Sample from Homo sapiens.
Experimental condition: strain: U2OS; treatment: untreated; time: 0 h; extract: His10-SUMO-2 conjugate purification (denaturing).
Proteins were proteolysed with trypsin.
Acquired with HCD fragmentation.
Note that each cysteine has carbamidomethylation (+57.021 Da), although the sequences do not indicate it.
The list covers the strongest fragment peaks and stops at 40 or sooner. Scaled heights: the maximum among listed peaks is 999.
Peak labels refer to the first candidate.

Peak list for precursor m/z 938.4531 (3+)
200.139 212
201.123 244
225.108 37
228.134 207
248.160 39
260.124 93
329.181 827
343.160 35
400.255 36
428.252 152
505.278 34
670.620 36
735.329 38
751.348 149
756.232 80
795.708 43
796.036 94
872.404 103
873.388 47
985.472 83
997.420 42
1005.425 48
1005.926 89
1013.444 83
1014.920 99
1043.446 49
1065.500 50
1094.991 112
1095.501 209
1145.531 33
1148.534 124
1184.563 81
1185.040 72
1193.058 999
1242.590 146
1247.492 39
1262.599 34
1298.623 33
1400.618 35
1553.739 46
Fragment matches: y2 +TK at 248.160, y4 +AW at 505.278, y6 +DD at 735.329, y8 +LH at 985.472, y9 +Y at 1148.534, y17^2+ at 1094.991, y19^2+ +PV at 1193.058, y20^2+ +V at 1242.590, b2 +TV at 201.123, b3 +Q at 329.181, b4 +V at 428.252, b19-H2O^2+ at 1145.531, a4 at 400.255, int. VQ-CO at 200.139, int. VQ at 228.134, y17^2+ M+1 at 1095.501
Leading candidate: TVQVPVYSEQEYQLYLHDDAWTK selected as M+1, highly likely
Formula: C129H186N30O41
Calculated mass: 2811.3392 Da
Bonds covered: 9 of 22
From protein: DNA methyltransferase 1-associated protein 1 (DMAP1, Q9NPF5)
Location: 132-154
Protein's organism: Homo sapiens